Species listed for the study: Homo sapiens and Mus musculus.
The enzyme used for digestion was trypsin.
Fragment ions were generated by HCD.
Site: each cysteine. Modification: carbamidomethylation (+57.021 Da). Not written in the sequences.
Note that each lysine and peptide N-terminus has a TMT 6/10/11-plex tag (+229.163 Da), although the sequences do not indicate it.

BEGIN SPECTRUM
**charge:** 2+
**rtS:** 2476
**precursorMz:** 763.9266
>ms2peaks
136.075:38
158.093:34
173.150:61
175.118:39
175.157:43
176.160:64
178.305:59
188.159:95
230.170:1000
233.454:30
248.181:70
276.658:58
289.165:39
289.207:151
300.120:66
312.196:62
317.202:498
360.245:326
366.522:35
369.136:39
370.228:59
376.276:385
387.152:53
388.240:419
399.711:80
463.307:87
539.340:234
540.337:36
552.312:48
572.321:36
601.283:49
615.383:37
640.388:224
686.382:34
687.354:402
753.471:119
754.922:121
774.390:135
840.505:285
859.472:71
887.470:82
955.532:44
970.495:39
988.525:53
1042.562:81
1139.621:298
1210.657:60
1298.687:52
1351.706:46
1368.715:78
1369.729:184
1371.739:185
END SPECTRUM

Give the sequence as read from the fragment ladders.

Precursor neutral mass is 1525.839 Da (m/z 763.9266, charge state 2+).

y series (read from the C-terminus; start 19.018, water plus a proton):
y1 376.276: +357.258 = K(+229.16)
y2 539.340: +163.064 = Y
y3 640.388: +101.048 = T
y4 753.471: +113.083 = L/I
y5 840.505: +87.034 = S
y6 955.532: +115.027 = D
y7 1042.562: +87.030 = S
y8 1139.621: +97.059 = P
y9 1210.657: +71.036 = A
Remaining mass between the last y ion and MH+: 316.19 = S with the terminal +229.16

b fragments, read from the N-terminus, starting with one proton (1.007):
b1 317.202: +316.195 = S with the terminal +229.16
b2 388.240: +71.038 = A
b4 572.321: +184.081 = possibly P + S
b5 687.354: +115.033 = D
b6 774.390: +87.036 = S
b7 887.470: +113.080 = L/I
b8 988.525: +101.055 = T
Spacing between the final b ion and MH+ minus water: 520.31 = possibly K(+229.16) + Y

Answer: the peptide is SAPSDSLTYK, with calculated mass 1525.839 Da. The mass differences alone cannot distinguish L from I.

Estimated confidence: 99%
Annotated peaks: 376.276 [y_1 +K] | 539.340 [y_2 +Y] | 640.388 [y_3 +T] | 753.471 [y_4 +L] | 840.505 [y_5 +S] | 955.532 [y_6 +D] | 1042.562 [y_7 +S] | 1139.621 [y_8 +P] | 1210.657 [y_9 +A] | 317.202 [b_1 +S] | 388.240 [b_2 +A] | 572.321 [b_4 +PS] | 687.354 [b_5 +D] | 774.390 [b_6 +S] | 887.470 [b_7 +L] | 988.525 [b_8 +T] | 370.228 [b_2-18] | 289.207 [a_1] | 360.245 [a_2] | 859.472 [a_7] | 754.922 [p-18^2] | 300.120 [int PSD] | 387.152 [int PSDS] | 601.283 [int PSDSLT] | 136.075 [immonium Y] | 230.170 [cleaved tag]